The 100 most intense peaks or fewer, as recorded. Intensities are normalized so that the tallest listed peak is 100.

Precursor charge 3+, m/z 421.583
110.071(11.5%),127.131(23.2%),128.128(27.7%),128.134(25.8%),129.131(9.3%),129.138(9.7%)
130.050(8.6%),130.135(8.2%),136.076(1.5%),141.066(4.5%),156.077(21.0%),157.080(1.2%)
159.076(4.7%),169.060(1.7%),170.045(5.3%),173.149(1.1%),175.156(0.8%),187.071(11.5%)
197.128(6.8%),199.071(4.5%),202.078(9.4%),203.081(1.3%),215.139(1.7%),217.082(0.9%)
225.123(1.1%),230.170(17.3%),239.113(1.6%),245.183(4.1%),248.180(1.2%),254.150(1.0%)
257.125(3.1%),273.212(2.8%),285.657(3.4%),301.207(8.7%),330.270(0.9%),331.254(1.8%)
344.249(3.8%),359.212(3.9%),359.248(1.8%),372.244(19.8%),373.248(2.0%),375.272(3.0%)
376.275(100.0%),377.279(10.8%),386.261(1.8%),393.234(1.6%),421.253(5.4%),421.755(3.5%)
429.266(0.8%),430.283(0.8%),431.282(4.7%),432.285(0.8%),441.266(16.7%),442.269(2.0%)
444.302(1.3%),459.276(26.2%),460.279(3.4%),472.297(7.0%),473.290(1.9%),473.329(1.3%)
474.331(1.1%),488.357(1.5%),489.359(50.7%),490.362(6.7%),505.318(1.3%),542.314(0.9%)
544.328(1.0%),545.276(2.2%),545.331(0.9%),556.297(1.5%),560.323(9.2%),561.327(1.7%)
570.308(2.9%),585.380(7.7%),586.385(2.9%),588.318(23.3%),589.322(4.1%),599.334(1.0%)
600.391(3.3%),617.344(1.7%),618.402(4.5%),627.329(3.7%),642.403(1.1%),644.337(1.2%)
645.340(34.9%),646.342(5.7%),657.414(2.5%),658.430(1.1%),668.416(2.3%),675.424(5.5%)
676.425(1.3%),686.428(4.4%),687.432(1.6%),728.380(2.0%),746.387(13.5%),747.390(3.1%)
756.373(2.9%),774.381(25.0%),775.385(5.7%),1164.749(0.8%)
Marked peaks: reporter 127.131 | reporter 128.128 | reporter 128.134 | reporter 129.131 | reporter 129.138 | reporter 130.135 | int(AS-H2O) 141.066 | int(AS) 159.076 | int(EG-H2O) 169.060 | int(EG) 187.071 | int(SE-H2O) 199.071 | int(SE) 217.082 | cleaved tag 230.170 | y2^2+ 245.183 | a1 273.212 | b1 301.207 | a2 344.249 | y1-NH3 359.248 | b2 372.244 | b2 iso1 373.248 | y1 376.275 | y1 iso1 377.279 | a3 431.282 | a3 iso1 432.285 | b3-H2O 441.266 | b3-H2O iso1 442.269 | b3 459.276 | b3 iso1 460.279 | y2 489.359 | y2 iso1 490.362 | a4 560.323 | a4 iso1 561.327 | b4-H2O 570.308 | b4 588.318 | b4 iso1 589.322 | y3-H2O 600.391 | a5 617.344 | y3 618.402 | b5-H2O 627.329 | b5 645.340 | b5 iso1 646.342 | y4-H2O 657.414 | y4 675.424 | y4 iso1 676.425 | a6 746.387 | a6 iso1 747.390 | b6-H2O 756.373 | b6 774.381 | b6 iso1 775.385
Top hit: [+229.1629]-AASEGELK[+229.1629], 0.99
Molecular formula: C49[13C]8H97N11[15N]2O18 | Calculated mass: 1261.7284 Da | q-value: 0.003 | Neutral mass: 1261.727 Da

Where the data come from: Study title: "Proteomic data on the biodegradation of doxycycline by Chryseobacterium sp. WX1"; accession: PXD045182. Organism(s): Chryseobacterium sp. P567. Experimental condition: strain: WX1; material: cells; time: 24 h; medium: doxycycline degradation medium. Digested with trypsin. Setup: Orbitrap Exploris 480, HCD.